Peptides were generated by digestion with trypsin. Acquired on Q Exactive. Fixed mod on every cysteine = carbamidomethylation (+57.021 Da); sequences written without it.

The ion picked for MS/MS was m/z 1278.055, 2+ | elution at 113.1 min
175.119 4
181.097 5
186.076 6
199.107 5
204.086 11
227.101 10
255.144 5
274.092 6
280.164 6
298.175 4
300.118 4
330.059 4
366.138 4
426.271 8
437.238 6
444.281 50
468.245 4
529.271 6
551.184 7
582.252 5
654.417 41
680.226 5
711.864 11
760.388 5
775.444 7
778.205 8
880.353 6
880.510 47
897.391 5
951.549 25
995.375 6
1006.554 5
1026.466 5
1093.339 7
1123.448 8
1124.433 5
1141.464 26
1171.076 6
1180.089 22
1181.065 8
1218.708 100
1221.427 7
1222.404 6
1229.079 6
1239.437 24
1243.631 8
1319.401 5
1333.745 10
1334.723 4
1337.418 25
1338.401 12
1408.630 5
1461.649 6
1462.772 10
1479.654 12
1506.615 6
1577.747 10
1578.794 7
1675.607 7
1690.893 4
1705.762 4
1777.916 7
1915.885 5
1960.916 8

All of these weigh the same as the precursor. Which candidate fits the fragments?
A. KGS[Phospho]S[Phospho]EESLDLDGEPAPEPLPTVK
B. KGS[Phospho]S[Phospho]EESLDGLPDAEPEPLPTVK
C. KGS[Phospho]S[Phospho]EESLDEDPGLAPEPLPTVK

C, KGS[Phospho]S[Phospho]EESLDEDPGLAPEPLPTVK.

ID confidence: 90%
Fragment ions: y(4) = 444.28, y(6) = 654.42, y(8) = 880.51, y(9) = 951.55, y(12) = 1218.71, y(13) = 1333.75, y(14) = 1462.77, y(16) = 1690.89, y(17) = 1777.92, b(6) = 778.21, b(9) = 1093.34, b(11) = 1337.42, b(15) = 1675.61, y(4)-H2O = 426.27, b(3)-H3PO4 = 255.14, b(5)-H3PO4 = 551.18, b(6)-H3PO4 = 680.23, b(8)-H3PO4 = 880.35, b(9)-H3PO4 = 995.38, b(11)-H3PO4 = 1239.44, b(11)-H2O = 1319.40, p-H3PO4++ = 1229.08, internal PT-H2O = 181.10, internal PT = 199.11, internal PE = 227.10, internal PTV-H2O = 280.16, internal PTV = 298.18, internal PEPL = 437.24